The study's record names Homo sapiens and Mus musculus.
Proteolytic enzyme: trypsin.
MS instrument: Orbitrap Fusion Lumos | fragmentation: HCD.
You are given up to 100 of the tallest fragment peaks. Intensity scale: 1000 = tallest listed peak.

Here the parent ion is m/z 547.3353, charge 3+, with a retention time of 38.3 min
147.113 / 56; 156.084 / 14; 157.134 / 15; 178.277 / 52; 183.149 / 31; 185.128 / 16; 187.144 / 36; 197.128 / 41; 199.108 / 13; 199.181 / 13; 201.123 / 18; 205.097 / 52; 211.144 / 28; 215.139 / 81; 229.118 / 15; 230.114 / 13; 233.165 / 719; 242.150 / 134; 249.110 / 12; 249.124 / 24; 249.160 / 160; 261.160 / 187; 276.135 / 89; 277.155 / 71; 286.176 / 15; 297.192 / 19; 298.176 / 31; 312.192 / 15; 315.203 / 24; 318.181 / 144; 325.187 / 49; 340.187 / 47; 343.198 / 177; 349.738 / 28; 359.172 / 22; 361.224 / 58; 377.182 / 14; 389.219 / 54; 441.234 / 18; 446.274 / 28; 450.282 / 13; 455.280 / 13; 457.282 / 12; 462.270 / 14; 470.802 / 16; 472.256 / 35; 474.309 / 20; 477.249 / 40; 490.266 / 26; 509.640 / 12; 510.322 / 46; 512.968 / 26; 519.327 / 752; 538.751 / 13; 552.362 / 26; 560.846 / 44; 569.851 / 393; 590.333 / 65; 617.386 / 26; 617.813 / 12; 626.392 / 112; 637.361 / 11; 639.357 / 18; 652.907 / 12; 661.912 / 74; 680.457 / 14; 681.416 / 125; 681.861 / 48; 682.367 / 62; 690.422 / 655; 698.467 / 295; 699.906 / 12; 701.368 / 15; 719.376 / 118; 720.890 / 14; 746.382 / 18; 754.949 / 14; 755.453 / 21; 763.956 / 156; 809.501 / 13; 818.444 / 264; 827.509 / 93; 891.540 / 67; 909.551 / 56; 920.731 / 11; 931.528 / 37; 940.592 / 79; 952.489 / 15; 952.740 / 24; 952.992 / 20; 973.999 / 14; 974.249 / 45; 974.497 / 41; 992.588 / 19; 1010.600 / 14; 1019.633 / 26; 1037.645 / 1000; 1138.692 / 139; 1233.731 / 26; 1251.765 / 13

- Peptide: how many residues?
  Number of residues: 15.

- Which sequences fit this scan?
  LFGALTPLEPRLGKK - near certain, 99%

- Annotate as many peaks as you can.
  y1 = 147.113, int. AL-CO = 157.134, int. PL-CO = 183.149, int. AL = 185.128, int. LT-CO = 187.144, int. LT-H2O = 197.128, int. TP = 199.108, int. FG = 205.097, int. PL = 211.144, int. LT = 215.139, a2 = 233.165, int. GAL = 242.150, b2 = 261.160, int. FGA = 276.135, int. ALT = 286.176, int. LTP = 312.192, y3-NH3 = 315.203, b3 = 318.181, int. PLE = 340.187, int. GALT = 343.198, y6^2 = 349.738, a4 = 361.224, b4 = 389.219, int. TPLE = 441.234, y8^2 = 470.802, y14^3 = 509.640, y9-H2O^2 = 510.322, y9^2 = 519.327, int. PRLGK = 552.362, y10-H2O^2 = 560.846, y10^2 = 569.851, y11-H2O^2 = 617.386, y11^2 = 626.392, y12-H2O^2 = 652.907, y12^2 = 661.912, y13-H2O^2 = 681.416, y13^2 = 690.422, y6 = 698.467, y14-H2O^2 = 754.949, y14-H2O^2 13C = 755.453, y14^2 = 763.956, y7-H2O = 809.501, y7 = 827.509, y8 = 940.592, y9-H2O = 1019.633, y9 = 1037.645, y10 = 1138.692